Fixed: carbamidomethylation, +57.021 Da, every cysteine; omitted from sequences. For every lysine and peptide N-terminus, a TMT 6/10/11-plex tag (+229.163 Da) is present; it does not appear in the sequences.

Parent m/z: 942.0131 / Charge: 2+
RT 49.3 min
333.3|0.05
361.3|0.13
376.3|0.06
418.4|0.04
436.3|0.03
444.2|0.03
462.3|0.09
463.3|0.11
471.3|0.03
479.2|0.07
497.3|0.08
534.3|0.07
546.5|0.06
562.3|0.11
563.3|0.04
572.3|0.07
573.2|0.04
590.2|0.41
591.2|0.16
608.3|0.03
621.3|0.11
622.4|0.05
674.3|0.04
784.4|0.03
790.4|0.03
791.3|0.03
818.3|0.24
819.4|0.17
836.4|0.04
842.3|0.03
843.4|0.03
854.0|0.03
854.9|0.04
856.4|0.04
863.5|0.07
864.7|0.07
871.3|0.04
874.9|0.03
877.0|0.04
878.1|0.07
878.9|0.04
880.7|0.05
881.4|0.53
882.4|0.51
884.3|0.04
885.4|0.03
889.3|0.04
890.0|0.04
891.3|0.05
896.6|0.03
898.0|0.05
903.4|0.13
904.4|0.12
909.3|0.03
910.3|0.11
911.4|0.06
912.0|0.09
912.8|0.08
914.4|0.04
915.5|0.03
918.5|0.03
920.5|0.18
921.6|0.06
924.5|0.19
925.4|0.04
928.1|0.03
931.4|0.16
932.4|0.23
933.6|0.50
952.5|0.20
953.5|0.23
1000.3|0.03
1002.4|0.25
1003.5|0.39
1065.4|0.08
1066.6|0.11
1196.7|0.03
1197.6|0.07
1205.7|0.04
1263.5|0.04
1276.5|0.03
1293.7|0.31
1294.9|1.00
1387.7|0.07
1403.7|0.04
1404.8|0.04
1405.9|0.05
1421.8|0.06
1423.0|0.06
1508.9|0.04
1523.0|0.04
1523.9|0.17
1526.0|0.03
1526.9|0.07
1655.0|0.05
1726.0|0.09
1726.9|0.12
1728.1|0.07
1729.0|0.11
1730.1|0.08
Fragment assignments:
ion	m/z
y(1) +K	376.3
y(2) +S	463.3
y(3) +A	534.3
y(4) +S	621.3
y(5) +Y	784.4
y(6) +P	881.4
y(7) +A	952.5
y(9) +MI	1196.7
y(10) +P	1293.7
y(11) +Q	1421.8
b(1) +M	361.3
b(2) +T	462.3
b(3) +Q	590.2
b(5) +PM	818.3
b(6) +I	931.4
b(7) +A	1002.4
y(6)-H2O	863.5
b(2)-H2O	444.2
b(3)-H2O	572.3
b(6)-NH3	914.4
a(1)	333.3
a(3)	562.3
a(5)	790.4
a(6)	903.4
b(3) isotope	591.2
y(4) isotope	622.4
b(6)-NH3 isotope	915.5
Candidate peptides: {"MTQPMIAPYSASK": "secure, 99%"}
Mods: only the fixed ones
Molecular formula: C78[13C]8H141N17[15N]2O23S2
Precursor error: +1.0 ppm
Explained intensity: 34%
Bond coverage: 12 of 12
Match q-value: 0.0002
Neutral mass: 1882.012 Da

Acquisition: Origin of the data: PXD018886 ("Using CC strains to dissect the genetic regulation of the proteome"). Biological source: Mus musculus. Proteins were cut into peptides with trypsin. Instrument: Orbitrap Fusion Lumos, CID. Fragment tolerance: 0.5 m/z.